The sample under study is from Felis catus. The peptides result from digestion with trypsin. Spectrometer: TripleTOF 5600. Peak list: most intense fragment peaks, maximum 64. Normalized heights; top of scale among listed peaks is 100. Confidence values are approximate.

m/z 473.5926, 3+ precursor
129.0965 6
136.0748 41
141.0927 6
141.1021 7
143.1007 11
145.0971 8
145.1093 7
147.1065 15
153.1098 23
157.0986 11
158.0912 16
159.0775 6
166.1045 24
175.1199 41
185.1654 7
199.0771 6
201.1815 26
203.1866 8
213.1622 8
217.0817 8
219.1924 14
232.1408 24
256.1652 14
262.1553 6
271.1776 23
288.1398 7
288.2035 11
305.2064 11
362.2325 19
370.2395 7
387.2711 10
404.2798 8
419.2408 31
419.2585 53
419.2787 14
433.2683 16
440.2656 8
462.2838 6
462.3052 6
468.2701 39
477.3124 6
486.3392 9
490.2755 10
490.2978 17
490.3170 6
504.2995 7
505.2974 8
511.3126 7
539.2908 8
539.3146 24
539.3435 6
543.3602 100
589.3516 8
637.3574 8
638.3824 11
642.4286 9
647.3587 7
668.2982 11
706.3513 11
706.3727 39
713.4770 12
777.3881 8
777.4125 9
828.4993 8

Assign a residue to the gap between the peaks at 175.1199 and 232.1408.
The gap equals 57.0209 and corresponds to glycine (G), which has a residue mass of 57.0215.

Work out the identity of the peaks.
136.0748 (imm Y), 158.0912 (y(1)-17), 175.1199 (y(1)), 232.1408 (y(2)), 468.2701 (b(1)), 511.3126 (a(2)), 539.3146 (b(2)), 638.3824 (b(3)), 668.2982 (y(6))

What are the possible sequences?
(itraq8)-YAVIGTYDGR
Confidence: 99%
Close rivals: none in contention

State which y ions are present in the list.
y1, y2 and y6.